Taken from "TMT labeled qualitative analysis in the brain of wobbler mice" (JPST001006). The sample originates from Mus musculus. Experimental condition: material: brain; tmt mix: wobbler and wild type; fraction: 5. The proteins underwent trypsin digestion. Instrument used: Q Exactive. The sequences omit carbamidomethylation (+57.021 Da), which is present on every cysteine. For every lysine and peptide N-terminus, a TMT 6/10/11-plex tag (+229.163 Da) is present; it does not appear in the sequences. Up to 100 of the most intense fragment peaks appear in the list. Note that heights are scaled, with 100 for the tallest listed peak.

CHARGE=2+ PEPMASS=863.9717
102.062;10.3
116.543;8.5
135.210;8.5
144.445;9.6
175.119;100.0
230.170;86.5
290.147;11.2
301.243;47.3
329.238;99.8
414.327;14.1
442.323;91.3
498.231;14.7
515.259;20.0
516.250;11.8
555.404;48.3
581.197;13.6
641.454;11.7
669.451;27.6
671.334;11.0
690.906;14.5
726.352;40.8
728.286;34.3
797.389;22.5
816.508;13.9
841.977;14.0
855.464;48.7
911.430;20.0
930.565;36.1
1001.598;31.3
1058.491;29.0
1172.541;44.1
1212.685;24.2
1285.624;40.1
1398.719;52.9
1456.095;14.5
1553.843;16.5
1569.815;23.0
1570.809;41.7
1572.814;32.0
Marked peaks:
175.119  y(1)
230.170  intact tag
290.147  y(2)
301.243  a(1)
329.238  b(1)
414.327  a(2)
442.323  b(2)
498.231  y(4)-NH3
515.259  y(4)
555.404  b(3)
641.454  a(4)
669.451  b(4)
726.352  y(6)
797.389  y(7)
816.508  b(5)
855.464  prec-NH3 2+
911.430  y(8)
930.565  b(6)
1001.598  b(7)
1058.491  y(9)
1172.541  y(10)
1212.685  b(9)
1285.624  y(11)
1398.719  y(12)
Best hit: VLINFNAPNPQDR
Confidence: almost certain
Modified residues: only the fixed ones | Molecular formula: C74[13C]4H124N21[15N]O22 | Monoisotopic mass: 1725.9365 Da | Intensity explained: 79% | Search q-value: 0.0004 | Taxon: Mus musculus | Measured neutral mass: 1725.929 Da